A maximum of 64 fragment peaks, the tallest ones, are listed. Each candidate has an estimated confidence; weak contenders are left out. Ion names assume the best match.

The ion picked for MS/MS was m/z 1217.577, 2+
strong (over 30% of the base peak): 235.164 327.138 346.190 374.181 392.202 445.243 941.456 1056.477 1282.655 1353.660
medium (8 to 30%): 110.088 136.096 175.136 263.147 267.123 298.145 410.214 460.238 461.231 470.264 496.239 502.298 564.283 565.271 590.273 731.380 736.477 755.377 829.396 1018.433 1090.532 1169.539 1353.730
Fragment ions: 263.147: b2; 374.181: b3-H2O; 392.202: b3; 470.264: y4; 755.377: b6; 941.456: y9; 1056.477: y10; 1282.655: y12; 1353.730: y13
Leading candidate: YVEYSLYYALIDSLAAEHSAR, probability 0.90
PTMs: none
Explained intensity: 37%
Bond coverage: 8 of 20
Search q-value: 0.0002
Protein: ATP synthase gamma chain (atpG, P56082)

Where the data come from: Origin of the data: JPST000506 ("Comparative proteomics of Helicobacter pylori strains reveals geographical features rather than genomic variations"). Sample details: organism: Helicobacter pylori. Digestion: trypsin.